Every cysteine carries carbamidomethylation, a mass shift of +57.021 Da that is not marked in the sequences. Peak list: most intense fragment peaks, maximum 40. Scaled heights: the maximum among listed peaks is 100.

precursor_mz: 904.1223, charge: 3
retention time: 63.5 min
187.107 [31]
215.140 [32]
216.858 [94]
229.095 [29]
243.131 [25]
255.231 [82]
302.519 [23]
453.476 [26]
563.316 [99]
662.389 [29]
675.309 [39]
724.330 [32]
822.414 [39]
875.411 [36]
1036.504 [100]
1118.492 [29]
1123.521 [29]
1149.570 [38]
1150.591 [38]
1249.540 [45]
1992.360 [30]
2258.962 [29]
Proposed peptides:
1. ELSPGESTTAM(+15.99)EVVLLDVCVPGVYK selected as M+1 80%
2. ELSP(+15.99)GESTTAMEVVLLDVCVPGVYK selected as M+1 10%
Fragment annotation (first sequence): 1036.504 -> y9; 563.316 -> y5; 1249.540 -> b12; 822.414 -> y7; 215.140 -> a2; 662.389 -> y6; 243.131 -> b2

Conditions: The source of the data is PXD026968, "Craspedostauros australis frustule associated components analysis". Sample species: Craspedostauros australis. Urea/DTT frustule extract or anion-exchange purified FACs run on 6% SDS-PAGE, bands or gel pieces excised, in-gel trypsin digest; nanoLC C18 (30 or 90 min gradient) on Q Exactive HF, DDA. Experimental condition: material: frustule (cell wall) extract. Proteolytic enzyme: trypsin. Acquired on Q Exactive HF.